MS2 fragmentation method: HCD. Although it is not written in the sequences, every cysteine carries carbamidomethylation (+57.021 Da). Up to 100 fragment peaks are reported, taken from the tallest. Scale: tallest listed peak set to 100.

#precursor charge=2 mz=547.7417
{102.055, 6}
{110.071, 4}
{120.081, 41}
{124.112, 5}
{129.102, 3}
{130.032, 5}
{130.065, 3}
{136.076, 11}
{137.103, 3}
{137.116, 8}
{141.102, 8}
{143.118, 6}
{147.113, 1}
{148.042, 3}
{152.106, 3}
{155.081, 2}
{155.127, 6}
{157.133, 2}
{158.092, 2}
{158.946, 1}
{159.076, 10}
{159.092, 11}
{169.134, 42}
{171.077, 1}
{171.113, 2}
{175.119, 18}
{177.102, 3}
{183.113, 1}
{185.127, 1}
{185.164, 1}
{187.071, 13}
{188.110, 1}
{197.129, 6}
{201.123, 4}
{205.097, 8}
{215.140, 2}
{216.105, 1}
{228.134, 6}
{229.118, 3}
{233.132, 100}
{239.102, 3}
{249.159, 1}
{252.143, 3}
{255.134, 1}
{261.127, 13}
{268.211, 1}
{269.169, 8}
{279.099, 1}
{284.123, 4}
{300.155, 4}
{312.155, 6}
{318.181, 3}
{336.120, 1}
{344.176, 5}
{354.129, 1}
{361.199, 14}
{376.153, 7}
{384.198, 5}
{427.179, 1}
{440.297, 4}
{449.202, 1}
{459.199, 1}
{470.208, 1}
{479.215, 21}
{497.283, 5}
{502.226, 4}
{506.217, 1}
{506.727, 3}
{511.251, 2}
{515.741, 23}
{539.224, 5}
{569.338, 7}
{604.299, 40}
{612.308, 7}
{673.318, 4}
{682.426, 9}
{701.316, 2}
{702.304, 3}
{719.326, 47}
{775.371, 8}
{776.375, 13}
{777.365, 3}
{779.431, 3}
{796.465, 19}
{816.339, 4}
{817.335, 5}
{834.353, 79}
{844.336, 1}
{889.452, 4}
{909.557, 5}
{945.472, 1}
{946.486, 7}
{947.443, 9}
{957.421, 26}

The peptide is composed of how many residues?
The peptide is 8 residues long.

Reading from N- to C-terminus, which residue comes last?
That is arginine (R).

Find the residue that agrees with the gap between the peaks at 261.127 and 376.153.
Gap 115.026: aspartate (D), residue mass 115.027.

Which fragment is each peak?
y1: 175.119
y2: 361.199
y4: 604.299
y5: 719.326
y6: 834.353
y7: 947.443
b2: 261.127
b3: 376.153
y1-NH3: 158.092
y5-H2O: 701.316
y5-NH3: 702.304
y6-H2O: 816.339
b2-CH4SO: 197.129
b3-CH4SO: 312.155
b4-CH4SO: 427.179
a2: 233.132
precursor-CH4SO(2+): 515.741
precursor-NH3(2+): 539.224
int(ID-CO): 201.123
int(ID): 229.118
imm. W: 159.092

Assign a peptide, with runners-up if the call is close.
M(ox)IDDGWWR
Conf.: confident, 99%

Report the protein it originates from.
Src substrate cortactin (CTTN, Q14247), residues 524 to 531.

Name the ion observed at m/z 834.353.
m/z 834.353 = y6; the last 6 residues (DDGWWR), charge 1+.